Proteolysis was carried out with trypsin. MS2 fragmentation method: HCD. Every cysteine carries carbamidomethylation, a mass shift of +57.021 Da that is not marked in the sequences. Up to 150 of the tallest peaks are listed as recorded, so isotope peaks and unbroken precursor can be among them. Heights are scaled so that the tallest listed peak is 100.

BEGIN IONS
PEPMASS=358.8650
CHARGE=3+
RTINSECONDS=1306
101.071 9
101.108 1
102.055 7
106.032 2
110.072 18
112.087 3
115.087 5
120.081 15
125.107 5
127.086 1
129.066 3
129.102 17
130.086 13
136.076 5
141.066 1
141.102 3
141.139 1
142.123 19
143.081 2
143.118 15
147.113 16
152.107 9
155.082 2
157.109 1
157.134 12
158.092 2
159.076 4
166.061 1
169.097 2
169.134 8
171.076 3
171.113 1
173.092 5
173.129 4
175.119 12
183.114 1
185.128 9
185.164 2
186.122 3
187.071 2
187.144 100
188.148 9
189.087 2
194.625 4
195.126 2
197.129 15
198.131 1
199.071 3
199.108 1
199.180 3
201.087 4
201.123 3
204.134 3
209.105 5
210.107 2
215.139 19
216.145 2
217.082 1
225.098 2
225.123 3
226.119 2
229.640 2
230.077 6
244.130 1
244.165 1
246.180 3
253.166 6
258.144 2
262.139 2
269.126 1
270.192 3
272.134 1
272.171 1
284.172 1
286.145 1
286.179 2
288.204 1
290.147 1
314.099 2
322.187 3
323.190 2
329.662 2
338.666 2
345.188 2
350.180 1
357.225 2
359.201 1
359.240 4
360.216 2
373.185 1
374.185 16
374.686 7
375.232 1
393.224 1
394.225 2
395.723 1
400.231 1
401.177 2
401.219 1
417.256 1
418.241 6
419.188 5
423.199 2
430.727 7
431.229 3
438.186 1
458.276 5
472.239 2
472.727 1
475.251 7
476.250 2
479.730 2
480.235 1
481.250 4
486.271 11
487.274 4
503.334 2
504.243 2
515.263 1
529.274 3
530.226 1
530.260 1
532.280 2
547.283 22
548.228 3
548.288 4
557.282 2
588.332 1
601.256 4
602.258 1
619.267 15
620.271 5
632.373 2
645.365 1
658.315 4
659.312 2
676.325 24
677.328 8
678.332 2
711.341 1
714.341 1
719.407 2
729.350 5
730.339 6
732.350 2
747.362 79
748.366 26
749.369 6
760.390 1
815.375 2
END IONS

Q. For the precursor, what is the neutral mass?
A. M = (m/z − 1.00728) × 3 = 1073.573 Da.

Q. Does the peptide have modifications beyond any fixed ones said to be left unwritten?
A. No, there is none to report.

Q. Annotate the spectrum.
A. 147.113 y1+; 262.139 y2+; 418.241 y3+; 547.283 y4+; 676.325 y5+; 338.666 y5++; 747.362 y6+; 374.185 y6++; 430.727 y7++; 481.250 y8++; 215.139 b2+; 129.102 y1-H2O+; 130.086 y1-NH3+; 244.130 y2-H2O+; 400.231 y3-H2O+; 529.274 y4-H2O+; 530.260 y4-NH3+; 658.315 y5-H2O+; 329.662 y5-H2O++; 729.350 y6-H2O+; 730.339 y6-NH3+; 197.129 b2-H2O+; 187.144 a2+; 157.134 int IA-CO; 173.092 int AE-CO; 185.128 int IA; 201.087 int AE; 272.134 int RD; 401.177 int ERD; 101.108 Imm-K; 102.055 Imm-E; 112.087 Imm-R-NH3; 188.148 a2+ M+1; 198.131 b2-H2O+ M+1; 216.145 b2+ M+1; 374.686 y6++ M+1; 431.229 y7++ M+1; 548.288 y4+ M+1; 677.328 y5+ M+1; 678.332 y5+ M+2; 748.366 y6+ M+1; 749.369 y6+ M+2

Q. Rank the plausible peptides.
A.
1) LTIAEERDK - 0.99